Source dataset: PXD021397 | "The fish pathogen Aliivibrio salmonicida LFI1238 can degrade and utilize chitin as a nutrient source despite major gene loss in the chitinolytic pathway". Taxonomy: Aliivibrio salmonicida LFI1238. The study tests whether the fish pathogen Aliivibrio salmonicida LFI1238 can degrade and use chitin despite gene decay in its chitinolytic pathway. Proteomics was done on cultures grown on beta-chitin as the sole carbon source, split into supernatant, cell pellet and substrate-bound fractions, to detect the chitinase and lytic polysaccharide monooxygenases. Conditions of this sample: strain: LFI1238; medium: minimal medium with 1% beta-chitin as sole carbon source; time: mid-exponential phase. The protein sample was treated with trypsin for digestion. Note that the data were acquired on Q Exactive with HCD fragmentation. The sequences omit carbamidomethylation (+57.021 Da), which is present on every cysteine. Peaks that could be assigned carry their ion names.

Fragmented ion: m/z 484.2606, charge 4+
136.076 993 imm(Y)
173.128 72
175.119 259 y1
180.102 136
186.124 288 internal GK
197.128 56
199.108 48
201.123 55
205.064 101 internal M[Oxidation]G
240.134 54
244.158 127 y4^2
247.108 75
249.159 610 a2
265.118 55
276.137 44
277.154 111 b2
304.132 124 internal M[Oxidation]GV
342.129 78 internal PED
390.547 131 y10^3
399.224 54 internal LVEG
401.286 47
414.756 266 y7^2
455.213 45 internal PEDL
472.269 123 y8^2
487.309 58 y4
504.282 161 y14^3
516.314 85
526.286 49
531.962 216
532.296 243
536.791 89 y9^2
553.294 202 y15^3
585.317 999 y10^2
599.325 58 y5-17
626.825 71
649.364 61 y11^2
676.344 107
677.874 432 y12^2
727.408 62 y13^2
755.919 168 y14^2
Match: YLM[Oxidation]GVGKPEDLVEGVRR - 0.99
Mass error: +2.1 ppm
Intensity explained: 80%
Protein: Queuine tRNA-ribosyltransferase (tgt, B6EK65)
Species: Aliivibrio salmonicida
Precursor neutral mass: 1933.013 Da